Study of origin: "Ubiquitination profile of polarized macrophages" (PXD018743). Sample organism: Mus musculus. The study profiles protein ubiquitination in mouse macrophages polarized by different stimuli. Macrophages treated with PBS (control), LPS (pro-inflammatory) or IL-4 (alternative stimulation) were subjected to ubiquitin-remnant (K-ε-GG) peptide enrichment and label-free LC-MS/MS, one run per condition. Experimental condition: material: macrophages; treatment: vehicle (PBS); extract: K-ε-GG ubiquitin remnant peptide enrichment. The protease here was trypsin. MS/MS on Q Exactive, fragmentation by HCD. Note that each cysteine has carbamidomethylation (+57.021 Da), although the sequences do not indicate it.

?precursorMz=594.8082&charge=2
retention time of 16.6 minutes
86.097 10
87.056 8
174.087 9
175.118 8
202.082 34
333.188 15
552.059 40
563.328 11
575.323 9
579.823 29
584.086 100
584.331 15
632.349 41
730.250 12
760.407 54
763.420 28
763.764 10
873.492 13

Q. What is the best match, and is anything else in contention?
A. {"NSNIQGK[GG]GTR": "firm, 99%"}

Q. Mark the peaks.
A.
| m/z | ion |
|---|---|
| 86.10 | imm L/I |
| 87.06 | a1 |
| 174.09 | a2 |
| 175.12 | y1 |
| 202.08 | b2 |
| 333.19 | y3 |
| 575.32 | y4 |
| 632.35 | y5 |
| 760.41 | y6 |
| 873.49 | y7 |

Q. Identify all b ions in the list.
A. b2.

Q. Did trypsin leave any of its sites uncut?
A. No missed sites.

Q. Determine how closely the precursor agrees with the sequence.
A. Calculated m/z: 594.8076; error: +1.0 ppm.

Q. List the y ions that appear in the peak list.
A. y1, y3, y4, y5, y6 and y7.